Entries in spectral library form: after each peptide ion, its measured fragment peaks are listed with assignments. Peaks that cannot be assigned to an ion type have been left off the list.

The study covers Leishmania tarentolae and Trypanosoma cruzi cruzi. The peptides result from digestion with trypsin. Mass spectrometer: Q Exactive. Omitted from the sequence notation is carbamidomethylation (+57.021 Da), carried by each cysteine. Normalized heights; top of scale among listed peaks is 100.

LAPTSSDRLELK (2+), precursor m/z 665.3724
129.1026	18	y1-H2O
130.0865	11	y1-NH3
147.1131	27	y1
157.1339	28	a2
169.0973	3	internal AP
171.1132	13	internal PT-CO
181.0974	3	internal PT-H2O
185.1288	17	b2
199.1081	14	internal PT
242.1861	2	y2-H2O
260.1972	28	y2
474.2611	2	y8 2+
488.1996	3	internal PTSSD
524.7853	4	y9 2+
564.3092	8	y10-H2O 2+
573.3126	100	y10 2+
608.8315	15	y11 2+
658.4258	8	y5
773.4498	2	y6
860.4866	7	y7
947.5181	20	y8
1048.5653	19	y9
1070.5493	10	b10
1127.6021	3	y10-H2O
1145.6172	32	y10
1183.6410	4	b11
Chance of being right: 0.99

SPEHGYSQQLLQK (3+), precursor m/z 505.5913
110.0711	86	Imm-H
129.1018	98	y1-H2O
130.0863	72	y1-NH3
136.0755	96	Imm-Y
147.1126	99	y1
157.0972	62	a2
195.0870	27	internal HG
242.1493	56	internal QL
249.0985	31	internal EH-H2O
257.1597	68	y2-H2O
258.1436	100	y2-NH3
267.1082	26	internal EH
275.1706	76	y2
355.2320	30	internal QLL
379.6595	27	b7 2+
388.2554	80	y3
421.1830	23	internal PEHG
435.1784	21	b8-NH3 2+
443.6879	23	b8 2+
501.3364	71	y4
508.2147	50	b5
612.3712	38	y5-NH3
629.3953	47	y5
671.2778	38	b6
740.4235	27	y6-NH3
Chance of being right: 0.99

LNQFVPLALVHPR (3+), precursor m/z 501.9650
120.0810	100	Imm-F
175.1187	40	y1
183.1487	29	internal PL-CO
211.1441	24	internal PL
228.1335	21	b2
409.2294	26	y3
508.3028	25	y4
621.3827	22	y5
692.4158	38	y6
902.5519	30	y8
Chance of being right: 0.99

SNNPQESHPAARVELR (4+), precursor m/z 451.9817
175.1192	15	y1
184.0723	10	b2-H2O
185.0559	18	b2-NH3
202.0820	37	b2
225.0975	17	internal SH
226.1187	18	internal PQ
288.2019	28	y2
304.5182	23	y8 3+
379.2158	10	y10 3+
407.7486	19	y7 2+
447.7616	8	y8-NH3 2+
456.2739	100	y8 2+
497.2666	59	y13 3+
524.8054	12	y9 2+
568.3184	55	y10 2+
623.8353	21	y11-H2O 2+
632.8392	63	y11 2+
687.8616	11	y12-H2O 2+
688.3533	31	y12-NH3 2+
696.8671	57	y12 2+
745.3978	11	y13 2+
894.5149	17	y8-NH3
Chance of being right: 0.99